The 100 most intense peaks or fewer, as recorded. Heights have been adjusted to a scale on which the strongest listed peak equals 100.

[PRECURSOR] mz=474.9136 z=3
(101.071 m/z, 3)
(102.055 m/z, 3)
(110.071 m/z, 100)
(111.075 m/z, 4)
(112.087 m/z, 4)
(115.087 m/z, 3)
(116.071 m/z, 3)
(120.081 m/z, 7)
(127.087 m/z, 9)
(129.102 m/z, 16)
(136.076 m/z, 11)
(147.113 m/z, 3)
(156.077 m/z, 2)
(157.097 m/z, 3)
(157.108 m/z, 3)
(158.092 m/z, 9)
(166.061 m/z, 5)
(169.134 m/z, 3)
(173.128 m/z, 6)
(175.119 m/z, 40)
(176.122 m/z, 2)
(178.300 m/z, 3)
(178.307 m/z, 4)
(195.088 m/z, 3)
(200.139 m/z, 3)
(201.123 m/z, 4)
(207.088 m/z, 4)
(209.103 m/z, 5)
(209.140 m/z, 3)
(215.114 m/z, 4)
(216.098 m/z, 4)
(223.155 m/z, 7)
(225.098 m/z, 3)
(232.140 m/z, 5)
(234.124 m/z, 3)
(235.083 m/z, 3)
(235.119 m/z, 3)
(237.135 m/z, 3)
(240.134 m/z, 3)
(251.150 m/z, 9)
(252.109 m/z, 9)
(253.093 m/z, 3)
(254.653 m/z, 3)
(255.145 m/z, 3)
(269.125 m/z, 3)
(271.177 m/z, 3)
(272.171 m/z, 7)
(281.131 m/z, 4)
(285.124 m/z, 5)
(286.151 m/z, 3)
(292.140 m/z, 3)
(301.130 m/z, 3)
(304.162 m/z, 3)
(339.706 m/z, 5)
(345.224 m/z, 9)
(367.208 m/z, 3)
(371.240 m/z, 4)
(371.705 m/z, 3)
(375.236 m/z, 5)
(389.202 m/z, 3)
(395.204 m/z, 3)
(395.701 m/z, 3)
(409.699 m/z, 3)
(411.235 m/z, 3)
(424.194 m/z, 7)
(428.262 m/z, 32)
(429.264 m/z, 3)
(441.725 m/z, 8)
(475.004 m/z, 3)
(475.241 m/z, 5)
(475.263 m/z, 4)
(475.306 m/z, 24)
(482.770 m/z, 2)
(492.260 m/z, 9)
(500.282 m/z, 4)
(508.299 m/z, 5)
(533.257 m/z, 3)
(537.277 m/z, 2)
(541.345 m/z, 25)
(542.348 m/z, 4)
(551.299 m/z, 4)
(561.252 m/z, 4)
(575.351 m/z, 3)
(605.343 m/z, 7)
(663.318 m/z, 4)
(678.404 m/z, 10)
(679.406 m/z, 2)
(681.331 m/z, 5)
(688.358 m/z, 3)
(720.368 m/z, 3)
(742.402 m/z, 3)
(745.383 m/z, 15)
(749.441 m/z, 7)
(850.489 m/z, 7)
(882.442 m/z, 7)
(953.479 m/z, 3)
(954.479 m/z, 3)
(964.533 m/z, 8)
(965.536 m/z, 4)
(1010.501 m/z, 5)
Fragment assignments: y1 +R 175.12 | y2 +G 232.14 | y3 +L 345.22 | y4 +M(ox) 492.26 | y5 +I 605.34 | y6 +H 742.40 | y6²⁺ 371.71 | y10³⁺ 389.20 | b4 395.20 | b7 +NTA 681.33 | b8²⁺ +H 409.70 | y1-H2O 157.11 | y1-NH3 158.09 | y2-NH3 215.11 | y4-CH4SO 428.26 | y5-CH4SO 541.35 | y6-CH4SO 678.40 | y6-CH4SO²⁺ 339.71 | y7-CH4SO 749.44 | y8-CH4SO 850.49 | y9-CH4SO 964.53 | b3-H2O 240.13 | b7-H2O 663.32 | a4 367.21 | internal HNTA 424.19 | H immonium 110.07 | R-NH3 immonium 112.09 | H immonium+i 111.08 | y1+i 176.12 | y4-CH4SO+i 429.26 | y5-CH4SO+i 542.35 | y6-CH4SO+i 679.41 | y9-CH4SO+i 965.54
Suggested sequence: GSLHNTAHIM(ox)LGR (prob. 99%)
Monoisotopic mass: 1421.7198 Da | Precursor mass error: -0.6 ppm | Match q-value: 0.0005 | Precursor neutral mass: 1421.719 Da | Peptide ends: one end was not made by the enzyme

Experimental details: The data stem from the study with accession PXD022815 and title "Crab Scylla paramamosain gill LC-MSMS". The material is from Scylla paramamosain. The digesting enzyme was trypsin. Instrument = Orbitrap Fusion Lumos; fragmentation = HCD.